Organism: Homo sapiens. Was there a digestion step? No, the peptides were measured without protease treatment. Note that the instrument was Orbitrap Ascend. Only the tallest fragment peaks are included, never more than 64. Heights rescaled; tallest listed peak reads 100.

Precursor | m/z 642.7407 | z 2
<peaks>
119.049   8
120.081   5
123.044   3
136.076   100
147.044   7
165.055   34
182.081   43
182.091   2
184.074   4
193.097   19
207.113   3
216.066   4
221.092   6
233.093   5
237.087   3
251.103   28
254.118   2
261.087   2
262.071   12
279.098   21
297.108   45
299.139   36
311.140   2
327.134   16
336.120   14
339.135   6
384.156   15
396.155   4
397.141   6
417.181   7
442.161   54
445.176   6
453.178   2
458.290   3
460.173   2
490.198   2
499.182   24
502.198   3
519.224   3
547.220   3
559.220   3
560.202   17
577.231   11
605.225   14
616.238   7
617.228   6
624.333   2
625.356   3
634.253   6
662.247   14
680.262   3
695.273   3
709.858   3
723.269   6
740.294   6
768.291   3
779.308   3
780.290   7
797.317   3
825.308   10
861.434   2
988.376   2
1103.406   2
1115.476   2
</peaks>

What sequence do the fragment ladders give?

A precursor at m/z 642.7407 with charge 2+ means a neutral mass of 1283.467 Da.

y ladder from the C-terminus, baseline water + proton = 19.018:
y1 182.081: +163.063 = Y
y2 297.108: +115.027 = D
y3 460.173: +163.065 = Y
y5 680.262: +220.089 = a gap, perhaps G + Y
The whole peptide (MH+) lies 604.21 above the last y ion, matching an unresolved gap

b series, read from the N-terminus, beginning at a proton (1.007):
b2 327.134: +326.127 = a gap consistent with Y + Y
b3 442.161: +115.027 = D
b4 605.225: +163.064 = Y
b5 768.291: +163.066 = Y
b6 825.308: +57.017 = G
b7 988.376: +163.068 = Y
b8 1103.406: +115.030 = D
Spacing between the final b ion and MH+ minus water: 163.06 = Y

Sequence with mass gaps: <326.127>DYYGYDY.

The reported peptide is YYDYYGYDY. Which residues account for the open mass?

Gap 326.127 -> YY (326.127)
The whole peptide comes to 1283.466 Da, against 1283.467 measured.

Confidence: 0.99
Peak assignments:
182.081 → y1 +Y
297.108 → y2 +D
460.173 → y3 +Y
680.262 → y5 +YG
327.134 → b2 +YY
442.161 → b3 +D
605.225 → b4 +Y
768.291 → b5 +Y
825.308 → b6 +G
988.376 → b7 +Y
1103.406 → b8 +D
279.098 → y2-H2O
499.182 → y4-H2O
662.247 → y5-H2O
299.139 → a2
577.231 → a4
740.294 → a5
797.317 → a6
193.097 → int. YG-CO
221.092 → int. YG
336.120 → int. GYD
384.156 → int. YYG
547.220 → int. YYGY
136.076 → imm(Y)